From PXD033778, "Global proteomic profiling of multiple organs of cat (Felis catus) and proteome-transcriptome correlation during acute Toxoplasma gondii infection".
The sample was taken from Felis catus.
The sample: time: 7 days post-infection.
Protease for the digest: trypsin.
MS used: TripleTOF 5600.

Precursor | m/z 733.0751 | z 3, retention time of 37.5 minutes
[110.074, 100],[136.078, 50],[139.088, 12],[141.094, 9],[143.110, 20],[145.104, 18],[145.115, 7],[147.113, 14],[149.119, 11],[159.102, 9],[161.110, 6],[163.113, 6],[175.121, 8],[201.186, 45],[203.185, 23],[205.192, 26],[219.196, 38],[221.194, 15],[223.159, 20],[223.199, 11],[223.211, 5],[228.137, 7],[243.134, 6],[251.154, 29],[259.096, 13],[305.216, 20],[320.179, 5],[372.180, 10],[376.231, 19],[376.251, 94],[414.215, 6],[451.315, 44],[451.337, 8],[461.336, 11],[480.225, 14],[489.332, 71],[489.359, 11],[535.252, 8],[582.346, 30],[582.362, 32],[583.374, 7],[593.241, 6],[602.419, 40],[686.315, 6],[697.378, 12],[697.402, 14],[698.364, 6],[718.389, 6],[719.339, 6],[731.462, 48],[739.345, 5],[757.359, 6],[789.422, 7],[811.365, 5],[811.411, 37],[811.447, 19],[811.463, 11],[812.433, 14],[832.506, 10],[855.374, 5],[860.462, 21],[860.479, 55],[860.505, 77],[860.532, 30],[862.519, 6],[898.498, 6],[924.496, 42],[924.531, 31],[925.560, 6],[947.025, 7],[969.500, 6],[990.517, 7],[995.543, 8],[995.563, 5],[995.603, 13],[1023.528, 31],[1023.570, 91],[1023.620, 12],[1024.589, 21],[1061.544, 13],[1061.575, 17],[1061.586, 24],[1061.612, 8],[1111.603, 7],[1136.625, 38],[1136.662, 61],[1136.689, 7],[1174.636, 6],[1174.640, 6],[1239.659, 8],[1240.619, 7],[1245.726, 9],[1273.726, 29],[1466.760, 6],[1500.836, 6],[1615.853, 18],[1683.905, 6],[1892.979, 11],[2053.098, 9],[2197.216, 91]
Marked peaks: 110.074 is H immonium | 136.078 is Y immonium | 228.137 is int LN | 243.134 is int IE | 259.096 is int EE | 305.216 is whole tag | 372.180 is int IEE | 376.251 is b1 | 414.215 is int YLH | 451.315 is y1 | 461.336 is a2 | 489.332 is b2 | 582.362 is y2 | 602.419 is b3 | 697.378 is y3 | 731.462 is b4 | 832.506 is a5 | 860.505 is b5 | 924.496 is y5 | 1023.570 is b6 | 1061.575 is y6 | 1136.662 is b7 | 1174.640 is y7 | 1273.726 is b8 | 1466.760 is y9 | 1500.836 is b10 | 1615.853 is b11 | 2197.216 is p
Proposed peptide: (+304.21)-AIIEEYLHLNDMK(+304.21) - high
Calculated mass: 2196.2074 Da | Precursor error: -1.8 ppm | Intensity explained: 50% | Backbone bonds with an ion: 11 of 12 | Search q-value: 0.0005 | Taxon: Felis catus | Observed mass: 2196.203 Da